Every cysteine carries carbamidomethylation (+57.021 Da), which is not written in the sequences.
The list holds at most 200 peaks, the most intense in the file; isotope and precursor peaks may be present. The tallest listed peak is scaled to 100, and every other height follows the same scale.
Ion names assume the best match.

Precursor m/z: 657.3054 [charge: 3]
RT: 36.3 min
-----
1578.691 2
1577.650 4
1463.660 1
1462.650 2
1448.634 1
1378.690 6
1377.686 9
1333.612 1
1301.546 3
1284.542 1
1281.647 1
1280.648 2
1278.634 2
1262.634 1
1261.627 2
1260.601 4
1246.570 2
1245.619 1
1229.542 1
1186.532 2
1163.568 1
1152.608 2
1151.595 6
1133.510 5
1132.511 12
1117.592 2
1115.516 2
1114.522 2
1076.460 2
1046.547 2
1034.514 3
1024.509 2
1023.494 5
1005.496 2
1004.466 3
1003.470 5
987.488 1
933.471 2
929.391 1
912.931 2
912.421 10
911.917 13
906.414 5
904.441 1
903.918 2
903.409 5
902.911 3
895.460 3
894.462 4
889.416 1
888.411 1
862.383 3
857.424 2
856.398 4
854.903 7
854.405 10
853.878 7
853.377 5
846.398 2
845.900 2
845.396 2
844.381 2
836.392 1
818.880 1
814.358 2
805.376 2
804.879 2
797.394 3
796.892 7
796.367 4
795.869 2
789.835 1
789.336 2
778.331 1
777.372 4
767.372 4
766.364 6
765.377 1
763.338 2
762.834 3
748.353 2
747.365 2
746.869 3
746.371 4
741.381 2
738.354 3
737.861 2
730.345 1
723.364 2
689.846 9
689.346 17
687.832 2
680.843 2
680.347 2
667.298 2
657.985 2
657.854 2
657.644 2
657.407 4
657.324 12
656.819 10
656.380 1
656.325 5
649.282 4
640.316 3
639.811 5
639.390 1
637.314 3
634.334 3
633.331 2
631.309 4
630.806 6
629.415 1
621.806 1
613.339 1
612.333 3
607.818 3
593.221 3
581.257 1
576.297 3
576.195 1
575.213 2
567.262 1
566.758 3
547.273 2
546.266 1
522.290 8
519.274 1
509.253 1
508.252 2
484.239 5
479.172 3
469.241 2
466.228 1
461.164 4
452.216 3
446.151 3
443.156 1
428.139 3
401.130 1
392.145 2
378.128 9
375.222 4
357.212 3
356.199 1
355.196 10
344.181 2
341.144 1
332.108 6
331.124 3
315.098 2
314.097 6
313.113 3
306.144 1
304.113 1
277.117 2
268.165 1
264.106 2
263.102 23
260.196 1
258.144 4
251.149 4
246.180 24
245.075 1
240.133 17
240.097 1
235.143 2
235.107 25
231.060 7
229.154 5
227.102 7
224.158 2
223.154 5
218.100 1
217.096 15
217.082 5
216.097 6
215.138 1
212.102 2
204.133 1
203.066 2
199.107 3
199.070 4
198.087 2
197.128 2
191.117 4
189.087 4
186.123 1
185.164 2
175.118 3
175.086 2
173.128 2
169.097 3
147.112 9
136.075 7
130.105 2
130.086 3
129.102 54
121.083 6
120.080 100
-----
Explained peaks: {"246.180": "y2", "375.222": "y3", "522.290": "y4", "637.314": "y5", "766.364": "y6", "894.462": "y7", "1023.494": "y8", "1151.595": "y9", "576.297": "y9^2", "1377.686": "y11", "689.346": "y11^2", "746.371": "y12^2", "796.892": "y13^2", "854.405": "y14^2", "911.917": "y15^2", "263.102": "b2", "378.128": "b3", "479.172": "b4", "593.221": "b5", "667.298": "b11^2", "229.154": "y2-NH3", "357.212": "y3-H2O", "748.353": "y6-H2O", "680.347": "y11-H2O^2", "737.861": "y12-NH3^2", "845.396": "y14-H2O^2", "902.911": "y15-H2O^2", "903.409": "y15-NH3^2", "461.164": "b4-H2O", "575.213": "b5-H2O", "576.195": "b5-NH3", "929.391": "b8-H2O", "1186.532": "b10-H2O", "789.336": "b13-H2O^2", "235.107": "a2", "189.087": "internal-DT-CO", "198.087": "internal-TN-H2O", "199.070": "internal-DT-H2O", "199.107": "internal-PE-CO", "203.066": "internal-DD-CO", "212.102": "internal-NP", "216.097": "internal-TN", "217.082": "internal-DT", "227.102": "internal-PE", "231.060": "internal-DD", "240.133": "internal-EK-H2O", "245.075": "internal-ED", "258.144": "internal-EK", "277.117": "internal-FE", "313.113": "internal-DTN-H2O", "314.097": "internal-DDT-H2O", "331.124": "internal-DTN", "332.108": "internal-DDT", "341.144": "internal-NPE", "355.196": "internal-PEK", "392.145": "internal-EDF", "446.151": "internal-DDTN", "469.241": "internal-NPEK", "484.239": "internal-PEKE", "612.333": "internal-PEKEK", "120.080": "immonium F", "121.083": "immonium F+i", "264.106": "b2+i", "315.098": "internal-DDT-H2O+i", "356.199": "internal-PEK+i", "613.339": "internal-PEKEK+i", "680.843": "y11-H2O^2+i", "689.846": "y11^2+i", "746.869": "y12^2+i", "747.365": "y12^2+2i", "767.372": "y6+i", "789.835": "b13-H2O^2+i", "797.394": "y13^2+i", "845.900": "y14-H2O^2+i", "846.398": "y14-H2O^2+2i", "854.903": "y14^2+i", "895.460": "y7+i", "903.918": "y15-NH3^2+i", "912.421": "y15^2+i", "912.931": "y15^2+2i", "1152.608": "y9+i", "1378.690": "y11+i"}
First choice: FDDTNPEKEKEDFEKV
Confidence in the match: confident, 99%
Lower-ranked matches: none close
Modified residues: none | Elemental formula: C86H128N20O33 | Bond coverage: 13 of 15 | Precursor neutral mass: 1968.894 Da | Stretches of unproven order: P6-E7, K15-V16

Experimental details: The sample analysed here came from Homo sapiens. The sample: clinical group: histologically normal; time: fetal; material: liver; extract: basic reversed-phase peptide fractionation; method: basic reversed-phase fractionation, LTQ Orbitrap Elite; fraction: 01. MS/MS fragmentation: HCD.